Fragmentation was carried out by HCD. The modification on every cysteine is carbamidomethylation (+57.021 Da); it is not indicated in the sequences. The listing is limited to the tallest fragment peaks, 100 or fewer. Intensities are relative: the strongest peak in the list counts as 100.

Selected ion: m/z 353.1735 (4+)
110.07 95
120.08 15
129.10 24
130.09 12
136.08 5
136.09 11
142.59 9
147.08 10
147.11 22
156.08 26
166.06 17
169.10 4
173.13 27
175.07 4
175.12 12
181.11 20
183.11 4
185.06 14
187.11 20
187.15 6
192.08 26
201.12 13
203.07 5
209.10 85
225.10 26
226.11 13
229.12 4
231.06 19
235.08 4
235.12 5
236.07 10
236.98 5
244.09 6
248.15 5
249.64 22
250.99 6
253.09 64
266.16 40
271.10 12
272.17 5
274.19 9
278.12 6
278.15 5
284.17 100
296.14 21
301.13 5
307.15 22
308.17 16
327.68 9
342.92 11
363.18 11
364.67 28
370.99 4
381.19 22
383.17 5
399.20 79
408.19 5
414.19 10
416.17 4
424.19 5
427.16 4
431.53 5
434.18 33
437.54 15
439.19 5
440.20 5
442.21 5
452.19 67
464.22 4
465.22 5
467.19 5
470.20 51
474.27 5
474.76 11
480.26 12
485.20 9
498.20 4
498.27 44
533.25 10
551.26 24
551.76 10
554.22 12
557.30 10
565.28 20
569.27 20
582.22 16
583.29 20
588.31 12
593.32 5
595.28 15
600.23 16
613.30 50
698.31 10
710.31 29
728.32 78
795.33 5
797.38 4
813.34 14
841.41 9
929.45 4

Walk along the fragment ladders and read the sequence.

The neutral mass calculated from the precursor m/z 353.1735 and charge 4+ is 1408.665 Da.

The y-ion series, read from the C-terminus, with a start of 19.018 (water plus a proton):
y1 147.11: +128.09 = K
y2 284.17: +137.06 = H
y3 399.20: +115.03 = D
y4 498.27: +99.07 = V
y5 613.30: +115.03 = D
y6 728.32: +115.02 = D
y7 841.41: +113.09 = L/I
From the end of the y ladder to the whole peptide (MH+): 568.26 = unidentified residues

We read the b series from the N-terminus, starting from a proton (1.007):
b 308.17: +307.16 = unidentified residues
b 569.27: +261.10 = perhaps F + N (order unknown)
b 797.38: +228.11 = perhaps D + L/I, or E + V, or M + P (order unknown)

Together the steps give [307.16 Da][261.10 Da]LDDVDHK, with each open stretch written as its mass. Leu and Ile weigh the same, so both are written L.

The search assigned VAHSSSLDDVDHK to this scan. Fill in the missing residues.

VAH accounts for the 307.16 gap (calc. 307.164).
SSS accounts for the 261.10 gap (calc. 261.096).
The peptide's calculated mass is 1408.658 Da.

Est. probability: 0.99
Ions assigned:
147.11 y1 +K
284.17 y2 +H
142.59 y2++
399.20 y3 +D
498.27 y4 +V
249.64 y4++
613.30 y5 +D
307.15 y5++
728.32 y6 +D
364.67 y6++
841.41 y7 +L
551.76 y10++ +SSS
437.54 y12+++ +AH
308.17 b3 +VAH
569.27 b6 +SSS
797.38 b8 +LD
129.10 y1-H2O
130.09 y1-NH3
266.16 y2-H2O
381.19 y3-H2O
480.26 y4-H2O
595.28 y5-H2O
710.31 y6-H2O
464.22 b5-H2O
551.26 b6-H2O
147.08 internal-SS-CO
173.13 internal-SL-CO
175.07 internal-SS
181.11 internal-AH-CO
183.11 internal-SL-H2O
201.12 internal-SL
203.07 internal-DD-CO
209.10 internal-AH
225.10 internal-HS
229.12 internal-LD
231.06 internal-DD
253.09 internal-DH
278.12 internal-AHS-H2O
296.14 internal-AHS
383.17 internal-AHSS
467.19 internal-DVDH
110.07 immonium H